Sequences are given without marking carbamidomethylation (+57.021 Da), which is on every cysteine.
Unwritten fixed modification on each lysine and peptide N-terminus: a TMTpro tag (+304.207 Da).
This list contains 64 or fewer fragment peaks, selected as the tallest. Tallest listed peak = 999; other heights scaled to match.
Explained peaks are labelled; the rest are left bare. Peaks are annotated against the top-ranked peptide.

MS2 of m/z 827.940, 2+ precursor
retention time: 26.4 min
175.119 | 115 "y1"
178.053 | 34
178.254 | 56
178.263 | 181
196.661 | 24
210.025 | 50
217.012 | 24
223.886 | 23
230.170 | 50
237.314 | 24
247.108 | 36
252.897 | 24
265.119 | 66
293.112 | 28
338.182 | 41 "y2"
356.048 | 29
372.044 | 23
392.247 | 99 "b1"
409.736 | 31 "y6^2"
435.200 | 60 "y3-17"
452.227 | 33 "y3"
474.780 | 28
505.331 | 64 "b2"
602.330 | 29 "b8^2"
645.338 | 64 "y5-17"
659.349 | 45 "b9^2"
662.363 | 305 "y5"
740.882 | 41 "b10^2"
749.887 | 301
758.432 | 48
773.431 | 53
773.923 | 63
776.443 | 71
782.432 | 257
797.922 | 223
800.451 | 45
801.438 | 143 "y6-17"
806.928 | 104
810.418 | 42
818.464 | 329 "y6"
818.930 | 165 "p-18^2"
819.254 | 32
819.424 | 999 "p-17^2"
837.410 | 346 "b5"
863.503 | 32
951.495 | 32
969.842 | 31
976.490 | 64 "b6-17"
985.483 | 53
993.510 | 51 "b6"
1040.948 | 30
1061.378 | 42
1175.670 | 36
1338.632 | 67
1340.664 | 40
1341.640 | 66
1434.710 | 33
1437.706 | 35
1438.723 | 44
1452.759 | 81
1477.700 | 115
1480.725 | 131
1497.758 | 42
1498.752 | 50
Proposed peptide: SIGCDRPINYR (prob. 99%)
Elemental formula: C64[13C]7H116N20[15N]2O21S
Matched intensity: 51%
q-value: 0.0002
Protein match: Prostaglandin reductase-3 (Ptgr3, Q8BGC4)
Organism: Mus musculus
Neutral mass: 1653.865 Da
Order not shown by the fragments: G3-D5, P7-I8

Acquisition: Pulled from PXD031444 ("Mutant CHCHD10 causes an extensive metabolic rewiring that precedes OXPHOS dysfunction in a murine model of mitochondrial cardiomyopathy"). The sample derives from Mus musculus. Recorded for this sample: material: heart. Protein digestion was performed with trypsin. MS/MS on Orbitrap Fusion Lumos, fragmentation by HCD.